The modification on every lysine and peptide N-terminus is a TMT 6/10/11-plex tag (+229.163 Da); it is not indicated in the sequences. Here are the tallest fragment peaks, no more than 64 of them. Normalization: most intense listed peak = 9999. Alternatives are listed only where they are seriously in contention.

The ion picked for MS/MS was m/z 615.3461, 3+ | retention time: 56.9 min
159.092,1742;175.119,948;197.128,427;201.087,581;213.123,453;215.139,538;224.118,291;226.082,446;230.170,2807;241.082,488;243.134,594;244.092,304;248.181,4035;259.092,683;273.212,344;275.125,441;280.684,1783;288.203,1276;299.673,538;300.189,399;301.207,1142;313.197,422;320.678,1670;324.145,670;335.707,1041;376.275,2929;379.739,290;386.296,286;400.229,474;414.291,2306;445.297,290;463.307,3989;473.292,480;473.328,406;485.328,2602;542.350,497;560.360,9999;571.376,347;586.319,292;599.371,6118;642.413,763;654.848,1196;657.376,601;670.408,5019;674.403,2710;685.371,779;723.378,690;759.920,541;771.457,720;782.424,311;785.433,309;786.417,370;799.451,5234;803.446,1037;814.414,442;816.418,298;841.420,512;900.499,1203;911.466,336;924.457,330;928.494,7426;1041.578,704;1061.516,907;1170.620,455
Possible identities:
  ALANAEELENPSK (prob. 0.99)
Modifications: only the fixed ones
Elemental formula: C74[13C]8H136N18[15N]2O27
Mass error: +3.9 ppm
Matched intensity: 75%
From protein: FXNA-like protease (CG9416-PA, Q8MT48)
Protein positions: 333-345
Measured neutral mass: 1843.016 Da
Annotated peaks:
201.087,internal AE
215.139,internal EL-CO
226.082,internal EN-H2O
230.170,tag ion
241.082,internal EE-H2O
243.134,internal EL
244.092,internal EN
259.092,internal EE
273.212,a1
280.684,y3^2
301.207,b1
376.275,y1
386.296,a2
414.291,b2
445.297,y2-H2O
463.307,y2
485.328,b3
542.350,y3-H2O
560.360,y3
571.376,a4
599.371,b4
642.413,a5
657.376,y4-NH3
670.408,b5
674.403,y4
771.457,a6
782.424,b6-NH3
785.433,y5-H2O
786.417,y5-NH3
799.451,b6
803.446,y5
900.499,a7
911.466,b7-NH3
928.494,b7
1041.578,b8
1170.620,b9

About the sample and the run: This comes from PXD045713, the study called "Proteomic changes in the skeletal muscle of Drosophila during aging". Source species: Drosophila melanogaster. Conditions of this sample: run type: fraction series; strain: w1118; material: thorax (skeletal muscle), male; mixed conditions: age 1 week and 8 weeks; fraction: 9. The protease here was trypsin. The spectra come from Orbitrap Fusion, and fragmentation was by HCD.